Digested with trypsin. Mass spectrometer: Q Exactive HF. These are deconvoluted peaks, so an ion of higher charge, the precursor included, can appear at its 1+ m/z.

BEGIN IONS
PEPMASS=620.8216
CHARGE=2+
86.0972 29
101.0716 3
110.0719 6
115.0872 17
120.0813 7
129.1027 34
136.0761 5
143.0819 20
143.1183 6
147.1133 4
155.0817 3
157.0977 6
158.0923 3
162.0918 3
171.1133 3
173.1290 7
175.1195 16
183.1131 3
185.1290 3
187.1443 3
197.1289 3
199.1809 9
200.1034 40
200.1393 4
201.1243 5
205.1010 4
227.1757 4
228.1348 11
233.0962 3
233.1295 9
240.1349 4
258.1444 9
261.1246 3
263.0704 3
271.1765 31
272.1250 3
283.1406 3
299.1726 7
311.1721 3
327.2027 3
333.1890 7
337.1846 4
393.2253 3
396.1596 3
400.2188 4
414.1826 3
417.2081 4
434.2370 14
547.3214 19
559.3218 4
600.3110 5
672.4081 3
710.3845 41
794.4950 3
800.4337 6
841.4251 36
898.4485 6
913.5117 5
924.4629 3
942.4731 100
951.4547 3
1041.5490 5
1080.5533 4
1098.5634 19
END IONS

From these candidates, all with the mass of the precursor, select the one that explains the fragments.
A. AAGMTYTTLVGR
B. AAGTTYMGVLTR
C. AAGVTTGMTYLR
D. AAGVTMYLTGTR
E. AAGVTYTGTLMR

Answer: D
For the b and y ions, the match counts are 5 for A, 5 for B, 9 for C, 13 for D and 9 for E.

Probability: 0.99
Fragment annotation:
immonium L/I	86.10
a2	115.09
int(GV-CO)	129.10
immonium Y	136.08
b2	143.08
int(GV)	157.10
y1-NH3	158.09
int(VT-CO)	173.13
y1	175.12
int(VT-H2O)	183.11
b3	200.10
int(VT)	201.12
int(TM-CO)	205.10
int(AGV)	228.13
int(TM)	233.10
int(GVT-H2O)	240.13
int(GVT)	258.14
a4	271.18
b4	299.17
y3	333.19
int(TMY)	396.16
b5	400.22
y4-NH3	417.21
y4	434.24
y5	547.32
y6	710.38
y7	841.43
y8-H2O	924.46
y8	942.47
y9	1041.55
y10-H2O	1080.55
y10	1098.56